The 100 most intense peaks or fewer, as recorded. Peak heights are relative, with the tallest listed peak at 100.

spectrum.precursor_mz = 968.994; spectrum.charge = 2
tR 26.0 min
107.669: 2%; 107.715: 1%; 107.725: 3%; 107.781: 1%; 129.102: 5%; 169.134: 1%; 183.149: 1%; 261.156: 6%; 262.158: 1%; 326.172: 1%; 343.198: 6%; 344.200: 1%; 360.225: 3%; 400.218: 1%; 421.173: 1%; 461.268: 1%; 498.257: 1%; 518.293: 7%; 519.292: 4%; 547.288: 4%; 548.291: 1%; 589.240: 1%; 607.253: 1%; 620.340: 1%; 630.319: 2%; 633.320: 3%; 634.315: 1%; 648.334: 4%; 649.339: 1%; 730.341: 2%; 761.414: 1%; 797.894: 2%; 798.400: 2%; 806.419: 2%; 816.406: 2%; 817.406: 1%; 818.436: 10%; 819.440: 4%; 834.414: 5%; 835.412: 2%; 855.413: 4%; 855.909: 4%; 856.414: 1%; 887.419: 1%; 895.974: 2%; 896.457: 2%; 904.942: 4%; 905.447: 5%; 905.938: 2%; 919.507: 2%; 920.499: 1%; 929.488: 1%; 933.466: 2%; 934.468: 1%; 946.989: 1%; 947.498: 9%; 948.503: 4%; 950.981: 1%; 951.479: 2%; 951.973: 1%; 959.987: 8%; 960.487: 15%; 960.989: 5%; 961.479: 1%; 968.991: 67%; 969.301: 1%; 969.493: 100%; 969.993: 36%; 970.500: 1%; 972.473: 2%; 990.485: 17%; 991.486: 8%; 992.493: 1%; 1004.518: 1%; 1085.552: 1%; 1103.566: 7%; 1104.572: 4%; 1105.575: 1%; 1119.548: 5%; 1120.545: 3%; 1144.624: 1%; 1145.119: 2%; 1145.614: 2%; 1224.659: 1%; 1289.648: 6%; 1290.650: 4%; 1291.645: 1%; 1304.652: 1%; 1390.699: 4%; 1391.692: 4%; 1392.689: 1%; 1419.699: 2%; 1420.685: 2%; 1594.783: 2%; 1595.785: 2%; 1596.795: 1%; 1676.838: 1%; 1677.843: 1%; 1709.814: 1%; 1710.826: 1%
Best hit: KVDGFTWIGDGKDGTVGGK, very strong, 99%
Calculated mass: 1935.9690 Da; Intensity explained: 93%; Bonds covered: 16 of 18; Protein: DNA-directed RNA polymerase subunit beta (rpoB, B2UQY2); Observed mass: 1935.973 Da; Residues whose order the peaks leave open: G17-K19
Marked peaks: 969.493: precursor++ isotope, 968.991: precursor++, 969.993: precursor++ 2nd isotope, 990.485: y11, 960.487: precursor-NH3++, 818.436: y9, 947.498: b8, 959.987: precursor-H2O++, 991.486: y11 isotope, 1103.566: y12, 518.293: y6, 261.156: y3, 343.198: b3, 1289.648: y13, 960.989: precursor-NH3++ isotope, 129.102: y1-H2O, 1119.548: b10, 905.447: y18++ isotope, 834.414: b7, 1390.699: y14, 855.909: y17++ isotope, 519.292: a5, 819.440: y9 isotope, 904.942: y18++, 948.503: b8 isotope, 547.288: b5, 1290.650: y13 isotope, 648.334: b6, 1391.692: a13, 855.413: y17++, 1104.572: y12 isotope, 360.225: y4, 1120.545: b10 isotope, 633.320: y7, 797.894: y16++, 1594.783: y16, 798.400: y16++ isotope, 835.412: b7 isotope, 933.466: y10, 1595.785: y16 isotope, 806.419: a7, 1419.699: b13, 919.507: a8, 816.406: b7-H2O, 730.341: b14-NH3++, 972.473: y11-H2O, 630.319: b6-H2O, 620.340: a6, 649.339: b6 isotope, 992.493: y11 2nd isotope, 1304.652: b12, 421.173: DGFT internal, 856.414: y17++ 2nd isotope, 1004.518: b9, 887.419: b18-NH3++, 1677.843: b16 isotope, 1710.826: y17 isotope, 548.291: b5 isotope, 344.200: b3 isotope, 934.468: y10 isotope, 1676.838: b16, 1596.795: y16 2nd isotope, 1392.689: a13 isotope, 326.172: b3-NH3, 817.406: b7-H2O isotope, 400.218: b4, 761.414: y8, 1085.552: y12-H2O, 1105.575: y12 2nd isotope, 1709.814: y17, 461.268: y5, 970.500: precursor++ 3rd isotope, 1291.645: y13 2nd isotope, 929.488: b8-H2O, 262.158: y3 isotope

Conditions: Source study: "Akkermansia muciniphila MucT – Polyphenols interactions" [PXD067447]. Species of origin: Akkermansia muciniphila ATCC BAA-835. Sample details: strain: MucT (ATCC BAA-835); material: cells; medium: basal medium; treatment: vehicle control; time: 12 h. Digestion enzyme: trypsin. Fragment spectra were generated by HCD and measured on Orbitrap Exploris 480.